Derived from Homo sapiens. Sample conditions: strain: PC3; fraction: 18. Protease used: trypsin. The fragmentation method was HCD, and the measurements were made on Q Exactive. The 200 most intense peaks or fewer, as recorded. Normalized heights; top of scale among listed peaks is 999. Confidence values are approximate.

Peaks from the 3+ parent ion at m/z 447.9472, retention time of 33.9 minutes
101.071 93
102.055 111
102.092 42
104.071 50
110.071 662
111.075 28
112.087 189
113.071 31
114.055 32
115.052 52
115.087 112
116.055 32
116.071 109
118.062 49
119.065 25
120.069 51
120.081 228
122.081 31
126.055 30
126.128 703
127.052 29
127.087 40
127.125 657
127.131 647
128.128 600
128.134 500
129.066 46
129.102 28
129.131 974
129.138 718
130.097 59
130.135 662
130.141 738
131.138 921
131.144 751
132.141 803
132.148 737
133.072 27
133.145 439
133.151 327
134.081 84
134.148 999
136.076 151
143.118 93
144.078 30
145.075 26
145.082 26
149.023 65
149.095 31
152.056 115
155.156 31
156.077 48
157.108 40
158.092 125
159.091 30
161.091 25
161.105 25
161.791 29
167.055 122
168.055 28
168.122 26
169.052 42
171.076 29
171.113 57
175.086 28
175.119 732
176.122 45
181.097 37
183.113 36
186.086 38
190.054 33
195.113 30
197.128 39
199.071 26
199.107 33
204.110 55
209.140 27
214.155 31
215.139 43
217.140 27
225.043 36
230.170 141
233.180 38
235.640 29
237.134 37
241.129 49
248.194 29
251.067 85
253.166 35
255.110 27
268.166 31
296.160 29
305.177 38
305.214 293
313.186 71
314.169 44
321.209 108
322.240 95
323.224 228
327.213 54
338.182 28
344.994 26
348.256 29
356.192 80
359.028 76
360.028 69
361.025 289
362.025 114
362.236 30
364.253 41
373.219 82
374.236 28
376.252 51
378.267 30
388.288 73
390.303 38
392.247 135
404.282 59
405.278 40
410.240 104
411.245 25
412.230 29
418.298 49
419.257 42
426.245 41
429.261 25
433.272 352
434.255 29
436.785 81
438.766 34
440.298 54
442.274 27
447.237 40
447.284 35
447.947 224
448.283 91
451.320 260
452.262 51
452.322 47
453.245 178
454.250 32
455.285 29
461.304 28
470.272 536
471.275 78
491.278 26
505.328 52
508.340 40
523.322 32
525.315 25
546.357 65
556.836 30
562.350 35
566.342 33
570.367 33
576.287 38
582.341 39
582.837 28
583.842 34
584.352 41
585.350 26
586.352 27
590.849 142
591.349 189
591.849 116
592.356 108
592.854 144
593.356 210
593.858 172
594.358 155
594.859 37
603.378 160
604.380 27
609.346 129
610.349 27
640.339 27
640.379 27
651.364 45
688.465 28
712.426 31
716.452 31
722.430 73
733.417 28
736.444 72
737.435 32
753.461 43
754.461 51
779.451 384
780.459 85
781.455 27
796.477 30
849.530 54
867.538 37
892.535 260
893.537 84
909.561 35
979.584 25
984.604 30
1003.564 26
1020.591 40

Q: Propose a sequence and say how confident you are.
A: [+304.2071]-QLGIRPPTR
Estimated confidence: very high, 99%

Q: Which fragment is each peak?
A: immonium Q at 101.071, immonium R-NH3 at 112.087, reporter at 126.128, reporter at 127.125, reporter at 127.131, reporter at 128.128, reporter at 128.134, reporter at 129.131, reporter at 129.138, reporter at 130.135, reporter at 130.141, reporter at 131.138, reporter at 131.144, reporter at 132.141, reporter at 132.148, reporter at 133.145, reporter at 133.151, reporter at 134.148, y1-H2O at 157.108, y1-NH3 at 158.092, y1 at 175.119, y1 isotope at 176.122, y4 2+ at 235.640, internal PPT at 296.160, y5-NH3 2+ at 305.177, cleaved tag at 305.214, internal GIR at 327.213, y3-NH3 at 356.192, y3 at 373.219, a1 at 405.278, b1 at 433.272, b5 2+ at 436.785, internal LGIR at 440.298, precursor-NH3 3+ at 442.274, precursor 3+ at 447.947, precursor 3+ isotope at 448.283, y4-H2O at 452.262, y4-NH3 at 453.245, y4-NH3 isotope at 454.250, y8 2+ at 455.285, y4 at 470.272, y4 isotope at 471.275, b2 at 546.357, b3-NH3 at 586.352, b3 at 603.378, b3 isotope at 604.380, y5-NH3 at 609.346, y5-NH3 isotope at 610.349, y6-NH3 at 722.430, y7-NH3 at 779.451, y7-NH3 isotope at 780.459, y7-NH3 2nd isotope at 781.455, y7 at 796.477, y8-NH3 at 892.535, y8-NH3 isotope at 893.537, y8 at 909.561

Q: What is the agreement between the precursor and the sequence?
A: The mass error is -1.1 ppm, as the calculated m/z is 447.9477.

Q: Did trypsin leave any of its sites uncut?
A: None present.

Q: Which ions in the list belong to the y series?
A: y1, y3, y4, y7 and y8.

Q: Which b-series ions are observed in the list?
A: b1, b2, b3 and b5.